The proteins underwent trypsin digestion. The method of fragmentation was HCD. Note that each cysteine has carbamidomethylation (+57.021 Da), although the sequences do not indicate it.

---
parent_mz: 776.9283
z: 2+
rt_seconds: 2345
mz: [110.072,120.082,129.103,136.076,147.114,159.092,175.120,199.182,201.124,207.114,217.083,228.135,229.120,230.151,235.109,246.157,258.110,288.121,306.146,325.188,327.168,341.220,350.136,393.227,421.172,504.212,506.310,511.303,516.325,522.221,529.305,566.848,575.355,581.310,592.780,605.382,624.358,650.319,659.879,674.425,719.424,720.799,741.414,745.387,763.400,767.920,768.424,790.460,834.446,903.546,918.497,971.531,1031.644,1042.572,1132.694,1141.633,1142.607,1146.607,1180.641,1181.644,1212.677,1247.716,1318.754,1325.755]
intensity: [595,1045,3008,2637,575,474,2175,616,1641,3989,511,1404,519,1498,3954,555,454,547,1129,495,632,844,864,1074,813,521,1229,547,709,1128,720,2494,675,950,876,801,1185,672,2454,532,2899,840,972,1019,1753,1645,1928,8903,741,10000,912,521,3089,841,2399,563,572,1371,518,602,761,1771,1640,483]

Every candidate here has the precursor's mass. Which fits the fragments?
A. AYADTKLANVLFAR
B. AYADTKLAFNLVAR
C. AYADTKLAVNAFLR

The peptide is AYADTKLANVLFAR (A). Matches among the b and y ions: 24 for A, 21 for B and 21 for C.

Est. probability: 0.99
Peak assignments: y(8)+ = 903.546; y(7)+ = 790.460; a(2)+ = 207.114; b(2)+ = 235.109; y(9)+ = 1031.644; y(6)+ = 719.424; imm Y = 136.076; y(10)++ = 566.848; y(12)++ = 659.879; y(10)+ = 1132.694; y(1)+ = 175.120; precursor-NH3++ = 768.424; y(11)+ = 1247.716; b(7)+ = 763.400; precursor-H2O++ = 767.920; y(12)+ = 1318.754; int TK = 230.151; y(4)+ = 506.310; y(11)++ = 624.358; b(3)+ = 306.146; b(5)+ = 522.221; y(3)+ = 393.227; imm F = 120.082; b(7)-H2O+ = 745.387; y(13)++ = 741.414; int YAD = 350.136; b(4)+ = 421.172; y(5)+ = 605.382; b(8)+ = 834.446; y(9)++ = 516.325; b(6)+ = 650.319; y(2)+ = 246.157; int ADT = 288.121; b(5)-H2O+ = 504.212; int DT = 217.083